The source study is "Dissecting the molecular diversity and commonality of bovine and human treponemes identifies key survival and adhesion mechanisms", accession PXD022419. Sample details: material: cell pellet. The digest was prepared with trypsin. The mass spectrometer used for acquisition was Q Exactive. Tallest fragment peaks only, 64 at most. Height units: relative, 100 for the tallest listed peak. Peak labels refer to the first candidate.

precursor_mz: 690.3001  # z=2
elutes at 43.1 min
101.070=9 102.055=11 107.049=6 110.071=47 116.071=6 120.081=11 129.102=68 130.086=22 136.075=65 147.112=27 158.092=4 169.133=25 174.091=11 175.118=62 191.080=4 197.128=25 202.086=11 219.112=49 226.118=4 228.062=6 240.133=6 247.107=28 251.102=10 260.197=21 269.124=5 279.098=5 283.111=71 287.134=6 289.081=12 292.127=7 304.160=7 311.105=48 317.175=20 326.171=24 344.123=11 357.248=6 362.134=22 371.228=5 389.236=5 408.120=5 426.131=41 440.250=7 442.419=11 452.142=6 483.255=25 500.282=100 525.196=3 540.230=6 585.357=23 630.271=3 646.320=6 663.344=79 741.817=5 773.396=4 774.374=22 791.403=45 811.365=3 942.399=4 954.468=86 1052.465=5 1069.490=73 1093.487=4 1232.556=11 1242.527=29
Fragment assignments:
101.070,Imm-Q
102.055,Imm-E
136.075,Imm-Y
158.092,y1-NH3+
169.133,internal PV-CO
175.118,y1+
197.128,internal PV
247.107,b2-CH4SO+
251.102,internal YD-CO
279.098,internal YD
283.111,a2+
287.134,y2-NH3+
292.127,internal YQ
304.160,y2+
311.105,b2+
326.171,internal PVE
362.134,b3-CH4SO+
408.120,b3-H2O+
426.131,b3+
483.255,y4-NH3+
500.282,y4+
525.196,b4-CH4SO+
646.320,y5-NH3+
663.344,y5+
773.396,y6-H2O+
774.374,y6-NH3+
791.403,y6+
954.468,y7+
1052.465,y8-NH3+
1069.490,y8+
1232.556,y9+
Peptide call: M[Oxidation]YDYQYPVER (prob. 99%)
Chemical formula: C62H86N14O20S
Share of listed intensity explained: 67%
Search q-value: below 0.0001
Protein match: Cytoplasmic filament protein A (HMPREF9195_01618, A0AA87TEN0)
Order not shown by the fragments: P7-V8